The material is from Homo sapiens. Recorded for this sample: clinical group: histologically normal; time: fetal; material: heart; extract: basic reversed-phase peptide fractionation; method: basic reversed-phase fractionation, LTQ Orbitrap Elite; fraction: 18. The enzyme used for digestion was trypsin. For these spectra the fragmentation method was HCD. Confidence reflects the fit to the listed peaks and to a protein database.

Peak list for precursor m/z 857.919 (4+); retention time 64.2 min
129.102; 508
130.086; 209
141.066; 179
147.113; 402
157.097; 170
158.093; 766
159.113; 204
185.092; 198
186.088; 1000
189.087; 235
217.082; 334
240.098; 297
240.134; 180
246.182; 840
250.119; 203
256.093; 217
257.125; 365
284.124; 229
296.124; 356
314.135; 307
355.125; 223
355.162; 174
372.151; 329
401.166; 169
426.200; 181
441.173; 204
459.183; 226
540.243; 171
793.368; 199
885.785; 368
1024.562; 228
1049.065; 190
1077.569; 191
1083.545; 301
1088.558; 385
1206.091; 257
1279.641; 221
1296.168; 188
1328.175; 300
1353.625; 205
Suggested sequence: NAADSVSEPSESTGPIIVKDDVEPPRVM[Oxidation]MDVK
Assignment confidence: 0.50
Other contenders: NAADSVSEPSESTGPIIVKDDVEPPRVMM[Oxidation]DVK 0.35
Same sequence; the site is what is uncertain.
From protein: Titin (TTN, Q8WZ42) | Protein's organism: Homo sapiens | Observed mass: 3427.647 Da
Labelled peaks, taking the likeliest candidate: 147.113 is y1, 246.182 is y2, 1088.558 is y9, 1049.065 is y18²⁺, 1077.569 is y19²⁺, 1279.641 is y23²⁺, 1328.175 is y24²⁺, 885.785 is y24³⁺, 186.088 is b2, 257.125 is b3, 372.151 is b4, 459.183 is b5, 129.102 is y1-H2O, 130.086 is y1-NH3, 1024.562 is y9-CH4SO, 1296.168 is y24-CH4SO²⁺, 240.098 is b3-NH3, 355.125 is b4-NH3, 441.173 is b5-H2O, 540.243 is b6-H2O, 158.093 is a2, 157.097 is PS-CO internal, 185.092 is PS internal, 189.087 is ST internal, 217.082 is SE internal, 296.124 is SEP-H2O internal, 314.135 is SEP internal, 401.166 is SEPS internal